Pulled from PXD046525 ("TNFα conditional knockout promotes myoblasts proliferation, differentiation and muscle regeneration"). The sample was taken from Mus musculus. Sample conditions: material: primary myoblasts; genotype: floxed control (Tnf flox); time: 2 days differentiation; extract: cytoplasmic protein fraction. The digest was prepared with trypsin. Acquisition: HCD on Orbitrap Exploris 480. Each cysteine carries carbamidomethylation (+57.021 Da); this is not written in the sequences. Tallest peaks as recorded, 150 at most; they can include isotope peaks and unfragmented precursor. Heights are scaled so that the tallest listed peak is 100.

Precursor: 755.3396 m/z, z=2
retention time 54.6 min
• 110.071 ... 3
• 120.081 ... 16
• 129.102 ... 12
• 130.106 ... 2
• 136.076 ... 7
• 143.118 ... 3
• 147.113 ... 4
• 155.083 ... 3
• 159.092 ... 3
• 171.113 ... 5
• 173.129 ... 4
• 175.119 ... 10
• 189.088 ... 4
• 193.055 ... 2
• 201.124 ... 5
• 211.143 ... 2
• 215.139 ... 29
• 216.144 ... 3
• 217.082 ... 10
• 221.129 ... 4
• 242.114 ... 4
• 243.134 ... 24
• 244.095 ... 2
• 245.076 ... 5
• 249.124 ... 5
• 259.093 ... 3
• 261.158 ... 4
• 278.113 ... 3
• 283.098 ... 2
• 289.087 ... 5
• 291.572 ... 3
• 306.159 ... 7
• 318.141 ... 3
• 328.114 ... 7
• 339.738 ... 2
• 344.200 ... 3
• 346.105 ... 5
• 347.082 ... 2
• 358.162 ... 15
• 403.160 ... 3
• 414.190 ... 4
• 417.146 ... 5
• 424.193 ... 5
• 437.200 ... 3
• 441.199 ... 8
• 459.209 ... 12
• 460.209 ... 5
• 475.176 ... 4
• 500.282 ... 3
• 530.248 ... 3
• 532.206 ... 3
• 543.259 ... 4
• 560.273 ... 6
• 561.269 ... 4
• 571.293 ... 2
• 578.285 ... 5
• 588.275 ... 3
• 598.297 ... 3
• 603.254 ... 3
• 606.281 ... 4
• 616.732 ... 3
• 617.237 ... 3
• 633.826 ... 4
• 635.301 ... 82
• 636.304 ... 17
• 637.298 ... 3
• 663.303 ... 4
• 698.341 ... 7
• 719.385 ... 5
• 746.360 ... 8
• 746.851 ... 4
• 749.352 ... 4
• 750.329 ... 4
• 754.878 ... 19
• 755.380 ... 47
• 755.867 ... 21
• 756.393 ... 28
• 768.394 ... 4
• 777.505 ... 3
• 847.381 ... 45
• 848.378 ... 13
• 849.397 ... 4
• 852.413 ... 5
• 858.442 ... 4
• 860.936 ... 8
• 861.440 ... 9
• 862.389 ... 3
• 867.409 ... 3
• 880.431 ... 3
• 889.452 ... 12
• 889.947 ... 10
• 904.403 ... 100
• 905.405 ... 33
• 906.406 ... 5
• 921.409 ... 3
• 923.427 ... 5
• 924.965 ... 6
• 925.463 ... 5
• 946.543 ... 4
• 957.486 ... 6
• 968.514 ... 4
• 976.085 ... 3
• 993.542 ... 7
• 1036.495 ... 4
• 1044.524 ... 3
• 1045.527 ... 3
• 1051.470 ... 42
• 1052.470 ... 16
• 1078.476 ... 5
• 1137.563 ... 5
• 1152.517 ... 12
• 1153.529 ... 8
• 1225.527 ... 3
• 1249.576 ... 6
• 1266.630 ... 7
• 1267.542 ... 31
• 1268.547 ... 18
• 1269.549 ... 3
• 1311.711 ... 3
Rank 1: LEDTFGPDPTMMR
Confidence: 0.99
Alternatives: none
Molecular formula: C64H100N16O22S2
Monoisotopic mass: 1508.6640 Da
Intensity explained: 57%
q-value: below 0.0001
Observed mass: 1508.665 Da
Order not shown by the fragments: L1-E2, P9-T10
Fragment annotation:
mz,ion
904.403,y8
635.301,y5
847.381,y7
1051.470,y9
905.405,y8 isotope
1267.542,y11
215.139,a2
243.134,b2
1268.547,y11 isotope
636.304,y5 isotope
120.081,imm F
1052.470,y9 isotope
358.162,b3
848.378,y7 isotope
1152.517,y10
459.209,b4
217.082,int DT
175.119,y1
441.199,b4-H2O
1153.529,y10 isotope
306.159,y2
906.406,y8 2nd isotope
245.076,int ED
578.285,a5
424.193,y7++
249.124,int TF
460.209,b4 isotope
221.129,int TF-CO
663.303,b6
750.329,y6
189.088,int DT-CO
606.281,b5
155.083,int GP
1269.549,y11 2nd isotope
437.200,y3
216.144,a2 isotope